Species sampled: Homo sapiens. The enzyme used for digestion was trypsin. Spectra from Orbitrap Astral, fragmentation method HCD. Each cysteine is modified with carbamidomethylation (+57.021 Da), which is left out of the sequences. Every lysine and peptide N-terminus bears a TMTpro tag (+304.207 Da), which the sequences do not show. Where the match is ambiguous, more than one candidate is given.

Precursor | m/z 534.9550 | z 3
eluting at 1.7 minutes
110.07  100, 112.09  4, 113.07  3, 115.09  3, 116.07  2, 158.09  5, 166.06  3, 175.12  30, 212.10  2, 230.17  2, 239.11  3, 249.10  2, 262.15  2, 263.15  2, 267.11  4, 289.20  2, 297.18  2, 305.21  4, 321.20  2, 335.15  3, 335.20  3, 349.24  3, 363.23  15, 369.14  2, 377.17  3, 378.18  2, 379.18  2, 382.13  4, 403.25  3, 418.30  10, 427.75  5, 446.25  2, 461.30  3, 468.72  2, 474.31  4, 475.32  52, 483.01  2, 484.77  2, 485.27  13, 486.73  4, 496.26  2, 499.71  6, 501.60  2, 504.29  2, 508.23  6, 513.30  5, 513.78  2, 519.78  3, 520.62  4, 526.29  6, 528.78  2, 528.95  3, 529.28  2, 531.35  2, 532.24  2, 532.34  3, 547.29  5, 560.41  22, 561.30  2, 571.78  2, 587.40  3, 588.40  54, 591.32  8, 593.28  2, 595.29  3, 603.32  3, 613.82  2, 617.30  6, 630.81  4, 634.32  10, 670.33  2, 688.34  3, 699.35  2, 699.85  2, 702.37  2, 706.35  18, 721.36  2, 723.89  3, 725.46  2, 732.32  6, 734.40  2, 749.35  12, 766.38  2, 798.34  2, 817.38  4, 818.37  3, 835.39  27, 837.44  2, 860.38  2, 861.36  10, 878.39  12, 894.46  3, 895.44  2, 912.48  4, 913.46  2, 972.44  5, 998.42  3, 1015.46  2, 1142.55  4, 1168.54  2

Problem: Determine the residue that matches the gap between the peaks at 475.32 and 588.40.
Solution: Subtraction gives 113.08, which matches the residue mass of leucine or isoleucine (L/I) (113.08).

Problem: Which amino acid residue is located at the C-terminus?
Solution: R (arginine).

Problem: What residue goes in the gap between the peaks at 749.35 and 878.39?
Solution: The separation is 129.04, consistent with glutamate (E) at residue mass 129.04.

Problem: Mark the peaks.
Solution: 175.12 [y1]; 446.25 [y3]; 547.29 [y4]; 634.32 [y5]; 749.35 [y6]; 878.39 [y7]; 1015.46 [y8]; 508.23 [y8^2]; 593.28 [y10^2]; 418.30 [b1]; 475.32 [b2]; 588.40 [b3]; 725.46 [b4]; 363.23 [b4^2]; 427.75 [b5^2]; 485.27 [b6^2]; 528.78 [b7^2]; 158.09 [y1-17]; 617.30 [y5-17]; 732.32 [y6-17]; 860.38 [y7-18]; 861.36 [y7-17]; 998.42 [y8-17]; 499.71 [y8-17^2]; 1168.54 [y10-17]; 519.78 [b7-18^2]; 560.41 [a3]; 528.95 [prec-18^3]; 529.28 [prec-17^3]; 239.11 [HE-28 internal]; 249.10 [HE-18 internal]; 267.11 [HE internal]; 382.13 [HED internal]; 110.07 [imm(H)]; 112.09 [imm(R-17)]; 305.21 [whole tag]

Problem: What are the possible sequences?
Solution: LGIHEDSTNR[+0.9840]R - 90% or LGIHEDSTN[+0.9840]RR - 5%
These differ only in where the modification sits.

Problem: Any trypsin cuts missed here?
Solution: It has none.

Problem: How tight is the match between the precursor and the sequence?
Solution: The theoretical value, m/z 534.9555, yields a relative error of -0.9 ppm.